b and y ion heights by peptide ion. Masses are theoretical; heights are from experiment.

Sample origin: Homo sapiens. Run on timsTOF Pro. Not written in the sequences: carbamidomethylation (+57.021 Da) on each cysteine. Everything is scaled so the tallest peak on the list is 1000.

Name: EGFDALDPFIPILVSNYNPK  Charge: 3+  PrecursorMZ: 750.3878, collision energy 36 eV
mass 572.822 | rel 1000 | id y10^2; mass 748.315 | rel 451 | id b7; mass 358.208 | rel 425 | id y3; mass 633.288 | rel 395 | id b6; mass 821.415 | rel 365 | id y7
mass 722.347 | rel 312 | id y6; mass 934.499 | rel 263 | id y8; mass 992.436 | rel 252 | id b9; mass 845.368 | rel 248 | id b8; mass 635.315 | rel 237 | id y5
mass 244.166 | rel 229 | id y2; mass 520.204 | rel 211 | id b5; mass 1144.636 | rel 180 | id y10; mass 1105.520 | rel 162 | id b10

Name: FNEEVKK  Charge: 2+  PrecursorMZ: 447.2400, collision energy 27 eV
mass 520.204 | rel 1000 | id b4; mass 374.276 | rel 891 | id y3; mass 503.319 | rel 750 | id y4; mass 632.361 | rel 617 | id y5; mass 746.404 | rel 547 | id y6
mass 275.208 | rel 445 | id y2; mass 262.119 | rel 211 | id b2

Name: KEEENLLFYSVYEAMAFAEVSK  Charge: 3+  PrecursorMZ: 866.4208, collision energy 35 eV
mass 1003.509 | rel 1000 | id b8; mass 680.361 | rel 979 | id y6; mass 627.306 | rel 953 | id b10^2; mass 882.439 | rel 879 | id y8; mass 856.441 | rel 715 | id b7
mass 533.293 | rel 664 | id y5; mass 502.258 | rel 629 | id b8^2; mass 1253.605 | rel 608 | id b10; mass 1352.673 | rel 595 | id b11; mass 858.412 | rel 586 | id b14^2
mass 583.790 | rel 578 | id b9^2; mass 822.893 | rel 543 | id b13^2; mass 953.476 | rel 539 | id y9; mass 1245.582 | rel 539 | id y11; mass 1082.519 | rel 474 | id y10
mass 758.372 | rel 466 | id b12^2; mass 1182.559 | rel 461 | id b20^2; mass 676.840 | rel 453 | id b11^2; mass 1133.025 | rel 444 | id b19^2; mass 333.213 | rel 431 | id y3
mass 462.256 | rel 422 | id y4; mass 716.345 | rel 396 | id y13^2; mass 428.724 | rel 384 | id b7^2; mass 923.932 | rel 375 | id b15^2; mass 1068.503 | rel 349 | id b18^2
mass 630.273 | rel 341 | id b5; mass 743.357 | rel 336 | id b6; mass 751.398 | rel 323 | id y7; mass 1431.682 | rel 250 | id y13; mass 234.145 | rel 220 | id y2
mass 959.451 | rel 220 | id b16^2; mass 672.829 | rel 181 | id y12^2; mass 1166.573 | rel 177 | id b9; mass 623.295 | rel 159 | id y11^2

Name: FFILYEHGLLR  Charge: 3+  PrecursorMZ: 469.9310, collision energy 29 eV
mass 500.782 | rel 1000 | id y8^2; mass 630.859 | rel 838 | id y10^2; mass 444.240 | rel 713 | id y7^2; mass 724.410 | rel 610 | id y6; mass 887.473 | rel 574 | id y7
mass 595.367 | rel 566 | id y5; mass 1113.641 | rel 360 | id y9; mass 1000.557 | rel 279 | id y8; mass 458.309 | rel 198 | id y4

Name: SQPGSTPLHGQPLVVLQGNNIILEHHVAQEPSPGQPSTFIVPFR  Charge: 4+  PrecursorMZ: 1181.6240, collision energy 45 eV
mass 765.409 | rel 1000 | id y14^2; mass 673.367 | rel 841 | id y12^2; mass 1182.655 | rel 681 | id b23^2; mass 979.013 | rel 670 | id y18^2; mass 1126.113 | rel 615 | id b22^2
mass 1492.772 | rel 577 | id y27^2; mass 1047.542 | rel 566 | id y19^2; mass 806.446 | rel 467 | id b16^2; mass 1293.677 | rel 456 | id y23^2; mass 419.240 | rel 423 | id y3
mass 1063.594 | rel 385 | id y9; mass 778.461 | rel 330 | id y6; mass 1090.528 | rel 286 | id b11; mass 1432.758 | rel 275 | id y13; mass 1350.219 | rel 258 | id y24^2
mass 1399.733 | rel 247 | id b14